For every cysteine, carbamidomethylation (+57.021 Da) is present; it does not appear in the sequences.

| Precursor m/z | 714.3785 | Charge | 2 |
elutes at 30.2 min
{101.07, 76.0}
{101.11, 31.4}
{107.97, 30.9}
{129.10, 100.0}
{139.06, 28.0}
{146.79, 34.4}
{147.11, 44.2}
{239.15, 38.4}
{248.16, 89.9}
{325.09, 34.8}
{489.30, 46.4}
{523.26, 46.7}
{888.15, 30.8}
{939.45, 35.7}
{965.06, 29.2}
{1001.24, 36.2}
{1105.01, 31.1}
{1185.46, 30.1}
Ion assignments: y1 at 147.11 | y2 at 248.16 | y4 at 489.30 | b4 at 523.26 | b8 at 939.45 | y1-H2O at 129.10 | b2-H2O at 239.15 | a1 at 101.11 | imm(Q) at 101.07
Peptide: KQEHSTLDLQTK
Confidence: very likely
Modifications: none
Formula: C60H102N18O22
Explained intensity: 64%
Cleavages seen: 4 of 11
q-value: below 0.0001
Protein: tRNA/rRNA methyltransferase SpoU type domain-containing protein (LtaPh_3529100, A0A640KZ34)
Residues: 563-574
Protein's organism: Leishmania tarentolae
Measured neutral mass: 1426.742 Da

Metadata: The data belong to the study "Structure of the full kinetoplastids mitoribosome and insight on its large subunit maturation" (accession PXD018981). Organisms in this study: Leishmania tarentolae and Trypanosoma cruzi cruzi. The peptides come from proteins digested with trypsin. Instrument and fragmentation method: Q Exactive, HCD.